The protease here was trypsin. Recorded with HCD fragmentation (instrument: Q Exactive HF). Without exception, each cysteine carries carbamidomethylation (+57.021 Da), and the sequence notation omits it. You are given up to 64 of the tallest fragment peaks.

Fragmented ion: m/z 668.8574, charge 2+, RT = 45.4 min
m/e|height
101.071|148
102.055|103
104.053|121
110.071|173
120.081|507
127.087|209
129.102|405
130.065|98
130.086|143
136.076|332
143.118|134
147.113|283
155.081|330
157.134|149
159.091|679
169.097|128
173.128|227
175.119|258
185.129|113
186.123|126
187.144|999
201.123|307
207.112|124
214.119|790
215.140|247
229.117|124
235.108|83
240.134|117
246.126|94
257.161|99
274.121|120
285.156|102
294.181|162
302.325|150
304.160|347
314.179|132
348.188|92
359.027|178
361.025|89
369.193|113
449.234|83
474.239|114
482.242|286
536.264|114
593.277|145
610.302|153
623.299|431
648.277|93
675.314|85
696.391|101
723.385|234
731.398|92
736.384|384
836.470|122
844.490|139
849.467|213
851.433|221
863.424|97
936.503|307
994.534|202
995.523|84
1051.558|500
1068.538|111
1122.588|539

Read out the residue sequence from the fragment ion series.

From precursor m/z 668.8574 and charge 2+, the neutral mass comes to 1335.700 Da.

y series (read from the C-terminus; start 19.018, water plus a proton):
y1 147.113: +128.095 = K
y3 348.188: +201.075 = possibly N + S
y4 449.234: +101.046 = T
y5 536.264: +87.030 = S
y6 623.299: +87.035 = S
y7 736.384: +113.085 = L/I
y8 849.467: +113.083 = L/I
y9 936.503: +87.036 = S
y10 1122.588: +186.085 = W
Last y ion to whole peptide (MH+): 214.12 = possibly L/I + T

These steps get as far as [214.12]WSLLSST[201.075]K, leaving the gaps open. Each L may be isoleucine.

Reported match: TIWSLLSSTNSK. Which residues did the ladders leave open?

214.12: TI, 214.132 by calculation
201.075: NS, 201.075 by calculation
Whole peptide: calculated 1335.703 Da, measured 1335.700.

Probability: 99%
Fragment annotation: 147.11 y1, 348.19 y3, 449.23 y4, 536.26 y5, 623.30 y6, 736.38 y7, 849.47 y8, 936.50 y9, 1122.59 y10, 215.14 b2, 129.10 y1-18, 130.09 y1-17, 187.14 a2, 159.09 Imm-W